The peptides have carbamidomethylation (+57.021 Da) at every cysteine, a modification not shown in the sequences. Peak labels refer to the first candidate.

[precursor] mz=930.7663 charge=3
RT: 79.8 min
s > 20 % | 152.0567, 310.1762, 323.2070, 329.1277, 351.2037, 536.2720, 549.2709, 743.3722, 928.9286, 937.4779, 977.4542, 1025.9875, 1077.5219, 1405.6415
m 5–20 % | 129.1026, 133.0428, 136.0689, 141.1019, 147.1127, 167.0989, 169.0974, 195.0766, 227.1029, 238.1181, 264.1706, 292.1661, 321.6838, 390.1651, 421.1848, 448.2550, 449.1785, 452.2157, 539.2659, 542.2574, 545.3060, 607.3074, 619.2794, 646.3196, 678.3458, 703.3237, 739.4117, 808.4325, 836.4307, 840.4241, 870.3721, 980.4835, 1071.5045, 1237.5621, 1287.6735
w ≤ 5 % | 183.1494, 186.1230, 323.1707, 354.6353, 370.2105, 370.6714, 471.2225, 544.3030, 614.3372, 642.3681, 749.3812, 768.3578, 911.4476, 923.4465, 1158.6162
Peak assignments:
y1 +K 147.1127
y2 +Y 310.1762
y4 +PE 536.2720
y5 +A 607.3074
y6 +A 678.3458
y7 +A 749.3812
y9 +SS 923.4465
y11 +PG 1077.5219
y11(2+) 539.2659
y12 +C 1237.5621
y12(2+) 619.2794
y14 +PA 1405.6415
y14(2+) 703.3237
y19(2+) 928.9286
y20(2+) +P 977.4542
y21(2+) +P 1025.9875
b4 449.1785
y1-H2O 129.1026
y2-H2O 292.1661
b3-H3PO4 238.1181
b4-H3PO4 351.2037
b5-H3PO4 448.2550
b6-H3PO4 545.3060
b8-H3PO4 739.4117
b14-H3PO4 1287.6735
a4 421.1848
int. PA-CO 141.1019
int. PA 169.0974
int. EP 227.1029
int. PPGA 323.1707
int. PAC 329.1277
int. PEY 390.1651
int. PPGAE 452.2157
int. PGSSAA 471.2225
int. PPPGAE 549.2709
imm(C(cam)) 133.0428
Likeliest peptide: AS[Phospho]PLPPPPPPPGAEPACPGSSAAAPEYK
Reliability: 99%
Other candidates: -
Modifications: phosphorylation on S2 | Molecular formula: C122H185N30O41PS | Theoretical neutral mass: 2789.2772 Da | Mass error: -0.0 ppm | Cleavages seen: 14 of 27 | Observed mass: 2789.277 Da | Order not shown by the fragments: A1-L4, P10-E14, P15-A16, P18-G19, P25-E26

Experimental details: Biological source: Homo sapiens. The sample: strain: Nalm-6; material: leukaemia cells isolated from co-culture; health: acute lymphoblastic leukaemia; medium: RPMI 1640 with 10% FBS; extract: phosphopeptides (TiO2 enrichment). The digestion used trypsin. Source instrument: Q Exactive.